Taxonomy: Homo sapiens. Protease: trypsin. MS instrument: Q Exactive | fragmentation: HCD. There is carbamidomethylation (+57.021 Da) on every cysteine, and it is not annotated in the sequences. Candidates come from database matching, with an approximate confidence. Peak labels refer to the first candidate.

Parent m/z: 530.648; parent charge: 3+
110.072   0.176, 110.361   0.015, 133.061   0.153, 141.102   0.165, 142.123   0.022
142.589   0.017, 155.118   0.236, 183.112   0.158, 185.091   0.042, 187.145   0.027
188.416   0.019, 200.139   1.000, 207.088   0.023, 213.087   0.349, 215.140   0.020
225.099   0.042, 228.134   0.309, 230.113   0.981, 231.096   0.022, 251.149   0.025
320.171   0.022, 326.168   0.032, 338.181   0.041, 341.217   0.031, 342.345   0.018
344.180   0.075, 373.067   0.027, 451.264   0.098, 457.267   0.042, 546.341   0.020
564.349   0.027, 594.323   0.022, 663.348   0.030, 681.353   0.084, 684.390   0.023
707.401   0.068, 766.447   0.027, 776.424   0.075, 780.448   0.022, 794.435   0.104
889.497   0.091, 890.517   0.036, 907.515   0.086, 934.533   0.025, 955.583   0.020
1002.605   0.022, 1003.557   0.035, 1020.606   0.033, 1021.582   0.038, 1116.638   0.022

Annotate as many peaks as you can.
110.07 [H immonium]; 133.06 [y1]; 187.15 [internal-IT-CO]; 200.14 [a2]; 207.09 [internal-HS-H2O]; 213.09 [y2-NH3]; 215.14 [internal-IT]; 225.10 [internal-HS]; 228.13 [b2]; 230.11 [y2]; 231.10 [internal-TE]; 251.15 [internal-IH]; 320.17 [internal-IHS-H2O]; 326.17 [y3-NH3]; 338.18 [internal-IHS]; 341.22 [b3]; 344.18 [internal-ITE]; 451.26 [internal-IIHS]; 457.27 [internal-IITE]; 684.39 [b6]; 776.42 [y7-NH3]; 780.45 [b7-NH3]; 934.53 [b8]; 1002.61 [y9-NH3]; 1003.56 [b9-H2O]; 1116.64 [b10-H2O]

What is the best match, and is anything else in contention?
{"NIITEIIHSILLPN": "confident"}

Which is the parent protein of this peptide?
BPI fold-containing family B member 1 (BPIFB1, Q8TDL5), residues 424 to 437.

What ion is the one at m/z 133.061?
Ion: y1. m/z: 133.061. Corresponds to the last residue (N), charge 1+.

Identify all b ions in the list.
b2, b3, b6 and b8.

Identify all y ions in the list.
y1 and y2.